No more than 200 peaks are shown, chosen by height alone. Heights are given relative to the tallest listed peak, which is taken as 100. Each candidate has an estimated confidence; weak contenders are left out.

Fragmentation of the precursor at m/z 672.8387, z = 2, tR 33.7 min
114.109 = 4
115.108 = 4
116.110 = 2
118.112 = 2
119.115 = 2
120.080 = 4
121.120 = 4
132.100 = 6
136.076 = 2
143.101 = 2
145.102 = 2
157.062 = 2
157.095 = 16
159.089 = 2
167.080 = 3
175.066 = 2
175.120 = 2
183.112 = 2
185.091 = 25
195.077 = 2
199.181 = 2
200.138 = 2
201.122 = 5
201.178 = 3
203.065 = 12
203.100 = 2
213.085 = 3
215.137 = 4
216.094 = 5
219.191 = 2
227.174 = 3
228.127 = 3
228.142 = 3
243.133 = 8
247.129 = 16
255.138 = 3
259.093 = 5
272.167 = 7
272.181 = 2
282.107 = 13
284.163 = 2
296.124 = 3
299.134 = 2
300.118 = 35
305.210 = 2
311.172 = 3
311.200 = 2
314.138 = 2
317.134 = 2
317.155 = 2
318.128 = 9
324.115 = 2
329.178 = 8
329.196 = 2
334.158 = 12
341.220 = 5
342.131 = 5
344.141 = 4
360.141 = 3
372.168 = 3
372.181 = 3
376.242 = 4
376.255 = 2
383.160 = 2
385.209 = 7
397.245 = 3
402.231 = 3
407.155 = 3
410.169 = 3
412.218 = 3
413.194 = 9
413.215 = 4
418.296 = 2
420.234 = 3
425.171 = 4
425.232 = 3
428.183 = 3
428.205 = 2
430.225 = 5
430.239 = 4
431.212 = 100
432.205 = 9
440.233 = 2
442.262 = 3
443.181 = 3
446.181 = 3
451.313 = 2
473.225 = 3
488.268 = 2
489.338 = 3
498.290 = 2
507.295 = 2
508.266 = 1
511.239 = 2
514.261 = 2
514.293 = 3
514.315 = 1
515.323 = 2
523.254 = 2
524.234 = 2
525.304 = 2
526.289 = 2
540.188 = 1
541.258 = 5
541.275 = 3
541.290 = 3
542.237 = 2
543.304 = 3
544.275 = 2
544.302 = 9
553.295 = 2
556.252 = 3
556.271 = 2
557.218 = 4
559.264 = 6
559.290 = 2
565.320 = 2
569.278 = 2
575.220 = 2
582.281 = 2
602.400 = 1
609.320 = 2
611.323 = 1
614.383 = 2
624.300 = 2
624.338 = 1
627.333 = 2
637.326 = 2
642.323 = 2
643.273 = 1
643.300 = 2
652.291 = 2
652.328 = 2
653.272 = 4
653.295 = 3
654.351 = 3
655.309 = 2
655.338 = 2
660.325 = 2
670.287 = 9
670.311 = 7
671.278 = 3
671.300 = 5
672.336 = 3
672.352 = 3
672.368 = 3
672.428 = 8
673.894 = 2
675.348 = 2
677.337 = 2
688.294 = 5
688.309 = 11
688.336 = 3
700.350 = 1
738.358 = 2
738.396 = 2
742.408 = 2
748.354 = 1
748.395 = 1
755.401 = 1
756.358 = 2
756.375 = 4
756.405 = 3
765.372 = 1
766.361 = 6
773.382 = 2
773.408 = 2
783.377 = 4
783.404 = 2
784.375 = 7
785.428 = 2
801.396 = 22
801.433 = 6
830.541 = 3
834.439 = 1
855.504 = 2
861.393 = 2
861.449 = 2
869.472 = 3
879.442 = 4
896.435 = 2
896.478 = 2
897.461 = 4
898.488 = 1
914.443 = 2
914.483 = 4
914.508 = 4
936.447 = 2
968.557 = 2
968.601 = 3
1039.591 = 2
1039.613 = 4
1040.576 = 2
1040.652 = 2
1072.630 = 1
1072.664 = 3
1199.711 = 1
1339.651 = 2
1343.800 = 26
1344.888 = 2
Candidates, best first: {"IEETTNLIPSDI": "almost certain, 99%"}
Precursor mass error: -14.3 ppm; Bond coverage: 9 of 11; Precursor neutral mass: 1343.663 Da; Order not fixed by the main ion series: I1-E2, T5-N6
Ions assigned:
132.100,y1
247.129,y2
334.158,y3
431.212,y4
544.302,y5
243.133,b2
372.181,b3
473.225,b4
688.309,b6
801.396,b7
914.483,b8
413.194,y4-H2O
526.289,y5-H2O
556.252,b5-H2O
670.311,b6-H2O
783.377,b7-H2O
784.375,b7-NH3
896.478,b8-H2O
897.461,b8-NH3
215.137,a2
282.107,int. PSD-H2O
300.118,int. PSD
311.172,int. TNL-H2O
329.178,int. TNL
341.220,int. NLI
342.131,int. EET-H2O
360.141,int. EET
430.225,int. TTNL
442.262,int. TNLI
114.109,reporter ion
115.108,reporter ion
116.110,reporter ion
118.112,reporter ion
119.115,reporter ion
121.120,reporter ion

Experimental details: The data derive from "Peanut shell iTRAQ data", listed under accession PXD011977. The specimen is from Arachis hypogaea. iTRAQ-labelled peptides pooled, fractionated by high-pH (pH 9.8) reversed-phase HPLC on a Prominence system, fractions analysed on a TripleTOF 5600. Cleavage enzyme: trypsin. Recorded on TripleTOF 5600.